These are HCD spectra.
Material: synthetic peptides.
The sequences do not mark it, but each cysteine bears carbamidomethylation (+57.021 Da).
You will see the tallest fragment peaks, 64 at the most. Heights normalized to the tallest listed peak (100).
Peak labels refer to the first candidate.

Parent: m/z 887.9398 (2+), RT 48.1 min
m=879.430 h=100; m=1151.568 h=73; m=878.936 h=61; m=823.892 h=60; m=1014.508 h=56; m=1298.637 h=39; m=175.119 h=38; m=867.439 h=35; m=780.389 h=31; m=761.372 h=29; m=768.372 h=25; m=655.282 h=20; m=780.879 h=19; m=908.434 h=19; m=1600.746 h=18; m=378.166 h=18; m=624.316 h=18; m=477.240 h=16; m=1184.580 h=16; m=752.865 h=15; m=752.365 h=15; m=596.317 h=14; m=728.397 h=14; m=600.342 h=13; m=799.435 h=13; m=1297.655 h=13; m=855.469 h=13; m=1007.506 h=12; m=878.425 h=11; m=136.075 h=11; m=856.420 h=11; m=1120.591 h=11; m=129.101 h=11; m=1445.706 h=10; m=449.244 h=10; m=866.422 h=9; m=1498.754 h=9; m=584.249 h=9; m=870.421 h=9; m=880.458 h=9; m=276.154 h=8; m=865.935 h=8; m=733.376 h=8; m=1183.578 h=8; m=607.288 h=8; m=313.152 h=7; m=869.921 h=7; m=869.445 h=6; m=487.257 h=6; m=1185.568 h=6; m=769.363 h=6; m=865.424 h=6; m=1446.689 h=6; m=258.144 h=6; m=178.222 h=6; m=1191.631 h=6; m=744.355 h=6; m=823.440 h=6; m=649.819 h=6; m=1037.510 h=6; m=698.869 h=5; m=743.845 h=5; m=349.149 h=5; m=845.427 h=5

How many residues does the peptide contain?
14 residues long.

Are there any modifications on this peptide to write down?
Negative.

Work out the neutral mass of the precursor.
1773.865 Da. Working: subtract the proton mass 1.00728 from the m/z, then multiply by 2.

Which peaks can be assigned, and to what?
  136.08 imm(Y)
  175.12 y1
  313.15 b3-NH3
  349.15 internal-SNF
  477.24 b4
  584.25 y4
  596.32 b10(2+)
  607.29 b5-NH3
  624.32 b5
  649.82 y10(2+)
  655.28 y5
  733.38 a6
  744.36 b6-NH3
  761.37 b6
  768.37 y6
  823.89 y13(2+)
  867.44 y7
  878.94 parent-H2O(2+)
  879.43 parent-NH3(2+)
  908.43 b7
  1007.51 b8
  1014.51 y8
  1120.59 b9
  1151.57 y9
  1191.63 b10
  1298.64 y10
  1445.71 y11
  1600.75 b13

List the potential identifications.
KSNFFHFVLAMYDR [high, 99%]

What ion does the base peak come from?
That peak, m/z 879.430, is parent-NH3(2+): the whole peptide after loss of ammonia.